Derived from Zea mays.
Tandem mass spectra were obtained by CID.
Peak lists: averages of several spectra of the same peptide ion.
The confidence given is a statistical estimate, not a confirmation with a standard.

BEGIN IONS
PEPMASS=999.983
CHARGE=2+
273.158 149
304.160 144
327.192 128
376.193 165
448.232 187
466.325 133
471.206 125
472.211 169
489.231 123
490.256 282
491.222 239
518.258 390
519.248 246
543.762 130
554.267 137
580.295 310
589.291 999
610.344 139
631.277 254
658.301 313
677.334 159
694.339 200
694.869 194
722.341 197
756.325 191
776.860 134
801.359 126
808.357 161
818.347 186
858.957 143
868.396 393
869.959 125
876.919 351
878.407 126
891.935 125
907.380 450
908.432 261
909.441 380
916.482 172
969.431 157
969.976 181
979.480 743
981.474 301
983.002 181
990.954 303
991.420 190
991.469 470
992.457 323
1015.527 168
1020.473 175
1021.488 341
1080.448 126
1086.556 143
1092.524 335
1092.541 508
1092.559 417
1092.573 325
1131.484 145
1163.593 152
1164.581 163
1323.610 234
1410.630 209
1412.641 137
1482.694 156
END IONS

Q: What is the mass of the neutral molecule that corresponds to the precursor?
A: 1997.951 Da, i.e. (m/z − 1.00728) × 2.

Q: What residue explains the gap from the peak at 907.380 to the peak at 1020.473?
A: Gap 113.093: leucine or isoleucine (L/I), residue mass 113.084.

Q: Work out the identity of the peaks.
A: 304.160 -> y2 +ER | 580.295 -> y4 +YL | 694.339 -> y5 +N | 908.432 -> y7 +DV | 979.480 -> y8 +A | 1092.573 -> y9 +L | 1163.593 -> y10 +A | 1323.610 -> y11 +C(cam) | 1410.630 -> y12 +S | 776.860 -> y14^2 +AA | 876.919 -> y16^2 +EA | 376.193 -> b3 +FVE | 518.258 -> b5 +AA | 589.291 -> b6 +A | 907.380 -> b9 +SC(cam)A | 1020.473 -> b10 +L | 677.334 -> y5-NH3 | 868.396 -> y16-NH3^2 | 658.301 -> b7-H2O | 818.347 -> b8-H2O | 490.256 -> a5 | 990.954 -> precursor-H2O^2 | 991.469 -> precursor-NH3^2 | 1164.581 -> y10 M+1

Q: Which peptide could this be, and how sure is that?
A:
  FVEAAASC(cam)ALADVNYLER - 0.99